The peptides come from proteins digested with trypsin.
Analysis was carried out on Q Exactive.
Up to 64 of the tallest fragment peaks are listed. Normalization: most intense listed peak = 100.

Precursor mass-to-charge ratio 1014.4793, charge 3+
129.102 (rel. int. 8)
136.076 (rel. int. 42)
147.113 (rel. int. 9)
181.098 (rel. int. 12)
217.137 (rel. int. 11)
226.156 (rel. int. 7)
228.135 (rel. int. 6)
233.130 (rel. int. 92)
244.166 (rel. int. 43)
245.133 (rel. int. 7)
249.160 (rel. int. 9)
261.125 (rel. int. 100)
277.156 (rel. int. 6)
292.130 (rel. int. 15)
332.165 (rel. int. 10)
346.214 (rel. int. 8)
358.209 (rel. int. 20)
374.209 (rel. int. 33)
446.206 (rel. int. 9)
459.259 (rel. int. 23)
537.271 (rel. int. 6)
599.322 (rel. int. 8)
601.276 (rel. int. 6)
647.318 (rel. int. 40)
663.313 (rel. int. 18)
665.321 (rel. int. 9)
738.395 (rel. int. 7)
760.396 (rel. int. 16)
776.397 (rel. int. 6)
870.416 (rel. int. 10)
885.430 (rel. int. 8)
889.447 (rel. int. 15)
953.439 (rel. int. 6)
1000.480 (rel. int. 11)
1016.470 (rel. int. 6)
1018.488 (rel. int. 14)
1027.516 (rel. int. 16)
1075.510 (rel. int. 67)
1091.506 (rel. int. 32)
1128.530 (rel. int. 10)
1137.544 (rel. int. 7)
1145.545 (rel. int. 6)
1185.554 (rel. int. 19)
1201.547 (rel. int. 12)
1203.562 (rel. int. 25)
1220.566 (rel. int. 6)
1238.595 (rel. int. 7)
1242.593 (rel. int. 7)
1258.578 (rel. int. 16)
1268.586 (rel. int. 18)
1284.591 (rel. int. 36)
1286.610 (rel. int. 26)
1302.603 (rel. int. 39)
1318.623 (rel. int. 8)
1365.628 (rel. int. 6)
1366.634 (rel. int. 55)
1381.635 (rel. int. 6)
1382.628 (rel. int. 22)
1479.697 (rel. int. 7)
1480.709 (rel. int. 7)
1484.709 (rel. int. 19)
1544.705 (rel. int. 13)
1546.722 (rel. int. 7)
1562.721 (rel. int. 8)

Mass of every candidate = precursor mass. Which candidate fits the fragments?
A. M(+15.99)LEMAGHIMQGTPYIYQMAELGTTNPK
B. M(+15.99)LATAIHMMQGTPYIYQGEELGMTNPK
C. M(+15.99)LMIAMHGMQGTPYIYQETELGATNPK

Answer: B

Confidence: 85%
Runners-up: MLATAIHM(+15.99)MQGTPYIYQGEELGMTNPK (confidence 10%)
Marked peaks (top candidate):
261.125 → b2
233.130 → a2
1075.510 → y10
1366.634 → y12
244.166 → y2
136.076 → immonium Y
647.318 → y6
1302.603 → b12
1284.591 → b12-H2O
374.209 → int(PYI)
1203.562 → y11
459.259 → y4
1382.628 → b13-NH3
358.209 → y3
1185.554 → y11-H2O
760.396 → y7
889.447 → y8
292.130 → int(YQ)
1018.488 → y9
1544.705 → b14-H2O
1201.547 → b11
1000.480 → y9-H2O
332.165 → b3
870.416 → y15++
147.113 → y1
249.160 → int(YI-CO)
599.322 → b6-H2O
885.430 → b8
129.102 → y1-H2O
1562.721 → b14
1238.595 → b12-CH4SO
1480.709 → y13 13C
226.156 → y2-H2O
1479.697 → y13
1381.635 → b13-H2O
601.276 → b11++
1016.470 → b9
277.156 → int(YI)
537.271 → int(PYIY)